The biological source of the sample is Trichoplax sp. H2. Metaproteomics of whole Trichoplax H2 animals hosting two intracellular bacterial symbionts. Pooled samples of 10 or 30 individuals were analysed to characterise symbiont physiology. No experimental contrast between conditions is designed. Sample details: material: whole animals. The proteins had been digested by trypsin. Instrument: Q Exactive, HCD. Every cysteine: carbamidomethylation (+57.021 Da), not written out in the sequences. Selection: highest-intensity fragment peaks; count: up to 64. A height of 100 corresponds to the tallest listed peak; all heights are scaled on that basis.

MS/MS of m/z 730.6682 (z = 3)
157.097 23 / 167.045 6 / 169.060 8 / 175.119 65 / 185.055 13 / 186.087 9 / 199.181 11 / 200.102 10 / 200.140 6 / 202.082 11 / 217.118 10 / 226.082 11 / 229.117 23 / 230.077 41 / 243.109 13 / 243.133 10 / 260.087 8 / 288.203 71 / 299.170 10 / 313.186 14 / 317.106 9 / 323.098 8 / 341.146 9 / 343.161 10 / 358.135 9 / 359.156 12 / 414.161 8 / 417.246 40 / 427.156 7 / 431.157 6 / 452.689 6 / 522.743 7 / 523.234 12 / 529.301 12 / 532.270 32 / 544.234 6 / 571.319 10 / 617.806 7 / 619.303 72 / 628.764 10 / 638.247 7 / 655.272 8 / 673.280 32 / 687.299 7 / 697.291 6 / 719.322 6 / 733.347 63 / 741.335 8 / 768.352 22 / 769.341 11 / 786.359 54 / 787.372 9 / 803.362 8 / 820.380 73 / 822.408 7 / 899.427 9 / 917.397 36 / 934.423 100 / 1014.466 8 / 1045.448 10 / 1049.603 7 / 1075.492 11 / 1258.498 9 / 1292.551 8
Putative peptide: VGSDGQELIDNQNSNSDEIR
Est. probability: 0.99
Runners-up: -
Monoisotopic mass: 2188.9832 Da
Matched intensity: 77%
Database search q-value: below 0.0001
Protein: Spectrin beta chain (TRIADDRAFT_32414, B3SAT8)
Location: 889-908
Neutral mass: 2188.983 Da
Order not fixed by the main ion series: V1-G2, S3-D4, G5-Q6, I9-D10, N11-Q12
Marked peaks:
157.097 23 "b2+" / 167.045 6 "?" / 169.060 8 "?" / 175.119 65 "y1+" / 185.055 13 "?" / 186.087 9 "int GQ" / 199.181 11 "?" / 200.102 10 "?" / 200.140 6 "?" / 202.082 11 "int NS" / 217.118 10 "?" / 226.082 11 "?" / 229.117 23 "int ID" / 230.077 41 "int DN" / 243.109 13 "int NQ" / 243.133 10 "int EL" / 260.087 8 "int GSD" / 288.203 71 "y2+" / 299.170 10 "?" / 313.186 14 "?" / 317.106 9 "int NSD" / 323.098 8 "?" / 341.146 9 "b4-H2O+" / 343.161 10 "int IDN" / 358.135 9 "int DNQ" / 359.156 12 "b4+" / 414.161 8 "?" / 417.246 40 "y3+" / 427.156 7 "?" / 431.157 6 "?" / 452.689 6 "?" / 522.743 7 "y9-H2O++" / 523.234 12 "y9-NH3++" / 529.301 12 "?" / 532.270 32 "y4+" / 544.234 6 "b6+" / 571.319 10 "?" / 617.806 7 "?" / 619.303 72 "y5+" / 628.764 10 "?" / 638.247 7 "?" / 655.272 8 "b7-H2O+" / 673.280 32 "b7+" / 687.299 7 "?" / 697.291 6 "?" / 719.322 6 "?" / 733.347 63 "y6+" / 741.335 8 "?" / 768.352 22 "b8-H2O+" / 769.341 11 "b8-NH3+" / 786.359 54 "b8+" / 787.372 9 "?" / 803.362 8 "?" / 820.380 73 "y7+" / 822.408 7 "?" / 899.427 9 "?" / 917.397 36 "y8-NH3+" / 934.423 100 "y8+" / 1014.466 8 "b10+" / 1045.448 10 "y9-NH3+" / 1049.603 7 "?" / 1075.492 11 "?" / 1258.498 9 "?" / 1292.551 8 "?"